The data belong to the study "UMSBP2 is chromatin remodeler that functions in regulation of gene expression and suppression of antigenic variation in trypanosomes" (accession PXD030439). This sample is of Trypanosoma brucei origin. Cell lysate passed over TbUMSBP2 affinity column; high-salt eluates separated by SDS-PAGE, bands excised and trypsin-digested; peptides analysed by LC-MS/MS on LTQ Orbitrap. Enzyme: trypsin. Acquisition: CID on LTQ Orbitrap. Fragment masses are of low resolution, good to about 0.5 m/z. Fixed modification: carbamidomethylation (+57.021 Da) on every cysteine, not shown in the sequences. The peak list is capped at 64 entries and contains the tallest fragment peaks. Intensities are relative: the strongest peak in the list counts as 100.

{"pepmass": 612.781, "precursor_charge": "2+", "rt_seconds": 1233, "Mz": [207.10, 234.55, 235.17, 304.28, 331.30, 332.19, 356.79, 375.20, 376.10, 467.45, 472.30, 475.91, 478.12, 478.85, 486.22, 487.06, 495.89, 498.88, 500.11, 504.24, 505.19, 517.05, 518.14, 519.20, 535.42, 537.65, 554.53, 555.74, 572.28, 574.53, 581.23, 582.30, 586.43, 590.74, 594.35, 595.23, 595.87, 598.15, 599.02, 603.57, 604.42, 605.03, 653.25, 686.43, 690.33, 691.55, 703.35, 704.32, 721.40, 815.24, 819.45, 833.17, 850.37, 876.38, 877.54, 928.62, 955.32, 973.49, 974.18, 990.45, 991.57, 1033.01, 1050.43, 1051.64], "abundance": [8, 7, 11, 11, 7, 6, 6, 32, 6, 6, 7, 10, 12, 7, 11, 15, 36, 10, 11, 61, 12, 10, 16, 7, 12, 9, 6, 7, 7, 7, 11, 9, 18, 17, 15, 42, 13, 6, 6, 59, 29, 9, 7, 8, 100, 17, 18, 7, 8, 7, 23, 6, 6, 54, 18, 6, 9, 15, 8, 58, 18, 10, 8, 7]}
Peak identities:
304.28,y2+
375.20,y3+
504.24,y4+
690.33,y6+
819.45,y7+
876.38,y8+
990.45,y9+
495.89,y9++
235.17,b2+
721.40,b7+
850.37,b8+
1050.43,b10+
486.22,y4-H2O+
518.14,b5-NH3+
703.35,b7-H2O+
207.10,a2+
603.57,precursor-H2O++
376.10,y3+ isotope
505.19,y4+ isotope
877.54,y8+ isotope
991.57,y9+ isotope
Leading candidate: SFNGESVEAER (almost certain, 99%)
Theoretical neutral mass: 1223.5418 Da; Matched intensity: 56%; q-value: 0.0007; Protein match: META domain containing protein (Tb05.3C6.230, Q582E3); Location: 237-247; Taxon: Trypanosoma brucei; Neutral mass: 1223.547 Da